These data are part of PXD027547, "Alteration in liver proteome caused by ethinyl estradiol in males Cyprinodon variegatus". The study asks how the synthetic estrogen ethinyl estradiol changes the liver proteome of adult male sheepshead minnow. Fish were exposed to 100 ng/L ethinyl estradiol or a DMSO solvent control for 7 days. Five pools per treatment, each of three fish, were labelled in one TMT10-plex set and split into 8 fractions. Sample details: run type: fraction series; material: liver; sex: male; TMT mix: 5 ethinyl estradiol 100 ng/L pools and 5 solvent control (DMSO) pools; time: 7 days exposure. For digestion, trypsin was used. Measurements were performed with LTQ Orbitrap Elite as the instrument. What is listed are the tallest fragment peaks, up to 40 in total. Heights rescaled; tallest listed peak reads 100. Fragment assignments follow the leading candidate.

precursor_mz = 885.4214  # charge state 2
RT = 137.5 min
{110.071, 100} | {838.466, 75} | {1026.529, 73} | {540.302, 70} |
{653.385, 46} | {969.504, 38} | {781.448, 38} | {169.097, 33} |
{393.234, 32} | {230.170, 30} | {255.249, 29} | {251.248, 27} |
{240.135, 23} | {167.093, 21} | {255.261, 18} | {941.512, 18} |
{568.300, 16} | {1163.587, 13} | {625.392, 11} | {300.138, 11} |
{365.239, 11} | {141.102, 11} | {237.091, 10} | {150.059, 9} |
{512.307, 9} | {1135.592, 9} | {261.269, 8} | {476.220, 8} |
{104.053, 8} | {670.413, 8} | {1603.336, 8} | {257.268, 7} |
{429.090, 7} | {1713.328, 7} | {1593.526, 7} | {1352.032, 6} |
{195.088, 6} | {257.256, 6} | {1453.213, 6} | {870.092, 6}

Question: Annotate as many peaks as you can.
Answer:
104.053 imm. M
110.071 imm. H
141.102 internal PA-28
150.059 y1
167.093 internal GH-28
169.097 internal PA
195.088 internal GH
230.170 intact tag
237.091 y2
240.135 internal PAA
300.138 internal MPA
365.239 a1
393.234 b1
476.220 y5
512.307 a2
540.302 b2
625.392 a3
653.385 b3
781.448 b4
838.466 b5
941.512 a6
969.504 b6
1026.529 b7
1135.592 a8
1163.587 b8

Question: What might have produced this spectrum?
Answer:
* [TMT6plex]-YFIQGMGHMPAASM - confident, 99%

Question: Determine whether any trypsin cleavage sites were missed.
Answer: Count: 0.

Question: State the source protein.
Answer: N-myc downstream regulated 1a (A0A3Q2E1Z3), residues 304 to 317 (not unique: other genes encoding it, 2).